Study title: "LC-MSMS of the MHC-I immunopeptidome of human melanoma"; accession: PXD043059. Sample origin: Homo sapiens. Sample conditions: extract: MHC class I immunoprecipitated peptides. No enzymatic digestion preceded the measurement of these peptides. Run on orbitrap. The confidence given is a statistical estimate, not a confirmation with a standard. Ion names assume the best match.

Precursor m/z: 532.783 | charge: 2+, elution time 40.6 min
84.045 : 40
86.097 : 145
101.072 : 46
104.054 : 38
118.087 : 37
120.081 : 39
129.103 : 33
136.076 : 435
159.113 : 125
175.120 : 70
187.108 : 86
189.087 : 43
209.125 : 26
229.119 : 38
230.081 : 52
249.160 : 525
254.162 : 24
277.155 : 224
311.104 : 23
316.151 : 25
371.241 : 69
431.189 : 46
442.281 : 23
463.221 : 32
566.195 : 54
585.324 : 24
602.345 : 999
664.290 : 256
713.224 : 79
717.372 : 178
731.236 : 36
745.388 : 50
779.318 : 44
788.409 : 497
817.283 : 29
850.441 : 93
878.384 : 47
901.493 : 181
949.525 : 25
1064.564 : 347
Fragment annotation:
y(1)	175.120
y(5)	602.345
y(6)	717.372
y(7)	788.409
y(8)	901.493
b(2)	277.155
b(4)	463.221
y(5)-NH3	585.324
a(2)	249.160
precursor	1064.564
imm. L/I	86.097
imm. M	104.054
imm. Y	136.076
Candidate: YLADPMKAR [99%]
Mods: none | Molecular formula: C47H77N13O13S | Calculated mass: 1063.5485 Da | Share of listed intensity explained: 71% | Backbone bonds with an ion: 5 of 8 | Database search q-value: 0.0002 | Protein: Signal recognition particle 9 kDa protein (SRP9, P49458) | Location: 18-26 | Measured neutral mass: 1063.551 Da